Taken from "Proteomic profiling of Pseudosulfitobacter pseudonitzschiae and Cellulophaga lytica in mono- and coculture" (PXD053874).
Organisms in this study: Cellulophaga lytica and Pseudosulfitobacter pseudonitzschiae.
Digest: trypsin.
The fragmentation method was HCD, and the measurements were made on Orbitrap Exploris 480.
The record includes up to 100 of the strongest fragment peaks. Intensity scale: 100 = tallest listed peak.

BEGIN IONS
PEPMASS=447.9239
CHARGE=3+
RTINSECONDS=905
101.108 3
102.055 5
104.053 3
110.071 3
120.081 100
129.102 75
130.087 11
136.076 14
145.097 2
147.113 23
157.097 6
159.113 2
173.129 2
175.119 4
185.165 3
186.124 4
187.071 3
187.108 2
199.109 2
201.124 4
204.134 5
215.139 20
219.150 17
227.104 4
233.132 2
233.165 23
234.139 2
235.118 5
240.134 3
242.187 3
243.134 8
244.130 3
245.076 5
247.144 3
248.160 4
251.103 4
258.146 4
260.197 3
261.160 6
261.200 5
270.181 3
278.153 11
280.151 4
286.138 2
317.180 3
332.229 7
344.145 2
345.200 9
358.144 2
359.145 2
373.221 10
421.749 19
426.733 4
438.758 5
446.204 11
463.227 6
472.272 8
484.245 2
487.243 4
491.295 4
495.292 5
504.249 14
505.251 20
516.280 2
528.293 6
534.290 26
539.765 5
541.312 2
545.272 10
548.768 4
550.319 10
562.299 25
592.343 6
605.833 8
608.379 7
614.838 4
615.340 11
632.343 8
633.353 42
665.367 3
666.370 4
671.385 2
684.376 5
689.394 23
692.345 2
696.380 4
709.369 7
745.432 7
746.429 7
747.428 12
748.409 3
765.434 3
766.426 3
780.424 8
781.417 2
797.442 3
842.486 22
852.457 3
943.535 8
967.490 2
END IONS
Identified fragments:
147.113	y1 +K
332.229	y3 +GK
495.292	y4 +Y
608.379	y5 +I
745.432	y6 +H
373.221	y6 2+
842.486	y7 +P
421.749	y7 2+
943.535	y8 +T
472.272	y8 2+
550.319	y10 2+ +GV
614.838	y11 2+ +E
243.134	b2 +LE
129.102	y1-H2O
130.087	y1-NH3
541.312	y10-H2O 2+
605.833	y11-H2O 2+
215.139	a2
240.134	GVT-H2O internal
258.146	GVT internal
286.138	EGV internal
696.380	PHIYGK internal
101.108	K immonium
102.055	E immonium
110.071	H immonium
136.076	Y immonium
Sequence: LEGVTPHIYGKK
Match confidence: almost certain, 98%
PTMs: none
Molecular formula: C62H100N16O17
Calculated monoisotopic mass: 1340.7452 Da
Explained intensity: 33%
Bonds covered: 9 of 11
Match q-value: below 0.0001
Species: Cellulophaga lytica
Residues whose order the peaks leave open: G3-V4, G10-K11
Another precursor seems to contribute: KGYNVFVSDKGK (3+), giving b2 186.124, y2 204.134, b4 463.227, y5 534.290, b5 562.299, y6 633.353, b6 709.369, y7 780.424